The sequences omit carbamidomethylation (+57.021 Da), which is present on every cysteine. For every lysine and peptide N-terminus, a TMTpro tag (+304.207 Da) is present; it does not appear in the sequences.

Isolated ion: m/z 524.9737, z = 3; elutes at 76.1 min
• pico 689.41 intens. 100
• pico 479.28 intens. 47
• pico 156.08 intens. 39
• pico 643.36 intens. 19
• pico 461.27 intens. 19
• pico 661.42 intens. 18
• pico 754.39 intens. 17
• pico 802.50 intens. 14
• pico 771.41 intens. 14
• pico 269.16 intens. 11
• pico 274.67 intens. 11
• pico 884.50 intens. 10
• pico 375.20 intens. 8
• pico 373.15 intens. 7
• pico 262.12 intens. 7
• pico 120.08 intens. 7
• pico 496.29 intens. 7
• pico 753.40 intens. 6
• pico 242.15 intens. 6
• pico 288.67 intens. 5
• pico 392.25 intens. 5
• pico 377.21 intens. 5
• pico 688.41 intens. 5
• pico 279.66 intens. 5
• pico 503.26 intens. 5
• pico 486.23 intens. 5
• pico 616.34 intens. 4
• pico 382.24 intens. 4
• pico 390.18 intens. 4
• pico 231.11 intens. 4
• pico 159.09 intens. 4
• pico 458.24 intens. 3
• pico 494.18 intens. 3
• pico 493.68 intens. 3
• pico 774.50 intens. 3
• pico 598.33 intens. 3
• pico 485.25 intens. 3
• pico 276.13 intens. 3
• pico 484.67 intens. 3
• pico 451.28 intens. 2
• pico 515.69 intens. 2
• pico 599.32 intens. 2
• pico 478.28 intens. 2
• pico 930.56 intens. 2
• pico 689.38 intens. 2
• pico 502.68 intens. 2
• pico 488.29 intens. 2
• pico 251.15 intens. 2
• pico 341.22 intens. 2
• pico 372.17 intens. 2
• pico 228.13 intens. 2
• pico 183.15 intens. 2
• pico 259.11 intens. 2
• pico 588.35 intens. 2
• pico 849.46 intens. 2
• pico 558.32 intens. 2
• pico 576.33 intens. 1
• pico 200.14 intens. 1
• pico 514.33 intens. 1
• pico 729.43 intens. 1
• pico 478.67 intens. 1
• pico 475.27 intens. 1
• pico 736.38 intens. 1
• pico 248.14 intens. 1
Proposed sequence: SSPLIQFNLLH, very strong
Precursor mass error: -0.2 ppm | From protein: AP-2 complex subunit alpha-2 (Ap2a2, P17427) | Location: 516-526 | Residues whose order the peaks leave open: none
Annotated peaks: {"F immonium": 120.08, "y1": 156.08, "internal NL-CO": 200.14, "internal NL": 228.13, "internal IQ": 242.15, "internal QF-CO": 248.14, "y2-H2O": 251.15, "internal FN": 262.12, "y2": 269.16, "internal QF": 276.13, "internal NLL": 341.22, "internal FNL": 375.20, "y3": 382.24, "internal QFN": 390.18, "b1": 392.25, "a2": 451.28, "b2-H2O": 461.27, "y4-H2O": 478.28, "b2": 479.28, "internal FNLL": 488.29, "y4": 496.29, "internal IQFN": 503.26, "b3-H2O": 558.32, "b3": 576.33, "y5": 643.36, "a4": 661.42, "b4": 689.41, "y6-NH3": 754.39, "y6": 771.41, "a5": 774.50, "b5": 802.50, "y7": 884.50, "b6": 930.56}

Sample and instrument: Species of origin: Mus musculus. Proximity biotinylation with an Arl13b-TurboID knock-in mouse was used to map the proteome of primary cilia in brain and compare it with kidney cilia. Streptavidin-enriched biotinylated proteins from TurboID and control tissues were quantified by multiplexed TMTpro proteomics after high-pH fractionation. Experimental condition: extract: streptavidin-enriched biotinylated proteins; fraction: fraction 10. Proteolysis: trypsin. The fragmentation method was HCD.